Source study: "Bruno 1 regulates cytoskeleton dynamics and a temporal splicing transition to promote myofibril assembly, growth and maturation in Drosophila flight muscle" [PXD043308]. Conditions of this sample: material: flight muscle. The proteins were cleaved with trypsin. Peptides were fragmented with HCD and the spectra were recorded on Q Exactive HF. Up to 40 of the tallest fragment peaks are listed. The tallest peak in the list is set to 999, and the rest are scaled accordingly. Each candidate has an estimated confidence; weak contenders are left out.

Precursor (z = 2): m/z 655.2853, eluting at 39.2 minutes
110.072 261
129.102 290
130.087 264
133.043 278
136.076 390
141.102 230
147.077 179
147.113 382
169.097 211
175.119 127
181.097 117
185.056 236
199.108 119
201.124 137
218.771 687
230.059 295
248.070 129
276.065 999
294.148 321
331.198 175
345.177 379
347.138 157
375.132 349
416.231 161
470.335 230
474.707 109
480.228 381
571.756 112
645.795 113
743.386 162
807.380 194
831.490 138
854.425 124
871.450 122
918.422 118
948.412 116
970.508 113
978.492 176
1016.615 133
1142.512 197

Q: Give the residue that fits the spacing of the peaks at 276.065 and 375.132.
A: A gap of 99.067 fits valine (V), residue mass 99.068.

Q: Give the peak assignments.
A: 147.113: y1 +K; 294.148: y2 +M[+15.9949]; 480.228: y3 +W; 807.380: y6 +NNV; 276.065: b2 +C[+57.0215]D; 375.132: b3 +V; 129.102: y1-H2O; 130.087: y1-NH3; 416.231: y3-CH4SO; 743.386: y6-CH4SO; 918.422: y7-NH3; 970.508: y8-CH4SO; 133.043: a1; 248.070: a2; 347.138: a3

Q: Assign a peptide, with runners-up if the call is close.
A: C[+57.0215]DVQNNVWM[+15.9949]K (0.99)

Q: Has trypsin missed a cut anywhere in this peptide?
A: It has none.

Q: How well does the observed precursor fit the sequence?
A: With a calculated m/z of 655.2868, the error comes to -2.3 ppm.

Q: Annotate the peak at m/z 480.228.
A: m/z 480.228 represents y3, namely the last 3 residues (WMK), charge 1+.

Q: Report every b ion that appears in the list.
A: b2 and b3.